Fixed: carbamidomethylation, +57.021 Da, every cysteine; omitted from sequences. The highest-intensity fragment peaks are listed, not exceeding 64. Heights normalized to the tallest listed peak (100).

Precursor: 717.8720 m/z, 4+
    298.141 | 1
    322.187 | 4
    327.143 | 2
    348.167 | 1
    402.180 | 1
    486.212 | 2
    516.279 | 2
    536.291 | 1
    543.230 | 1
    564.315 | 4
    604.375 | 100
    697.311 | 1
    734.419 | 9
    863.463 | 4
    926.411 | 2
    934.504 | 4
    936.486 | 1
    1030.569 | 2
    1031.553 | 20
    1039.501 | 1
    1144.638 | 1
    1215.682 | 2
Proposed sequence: GGGGFGAGPGPGGLQSGQTIALPAQ[Deamidated]GLIEFR (90%)
Molecular formula: C127H198N36O40; Calculated mass: 2867.4566 Da; Precursor mass error: +0.8 ppm; Matched intensity: 35%; Protein's organism: Homo sapiens; Neutral mass: 2867.459 Da; Order not shown by the fragments: G1-G13, Q15-I20, G26-L27, I28-E29, F30-R31
Assigned peaks:
1031.55,y9
734.42,y6
934.50,y8
564.32,y4
322.19,y2
863.46,y7
1215.68,y11
516.28,y9++
486.21,b7-H2O
926.41,b13
1144.64,y10
543.23,b8-H2O
298.14,PAQ[Deamidated] internal
1039.50,b14
697.31,b10-H2O

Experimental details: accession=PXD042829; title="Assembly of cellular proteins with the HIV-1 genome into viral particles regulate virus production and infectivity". The sample under study is from Homo sapiens. Sample details: strain: Jurkat Flp-In T-REx; material: GFP-trap immunoprecipitate from cell lysate. Proteolytic enzyme: trypsin. Spectra were acquired on Q Exactive. Multiply charged fragments may be listed at their singly charged m/z, since the data were charge-deconvoluted.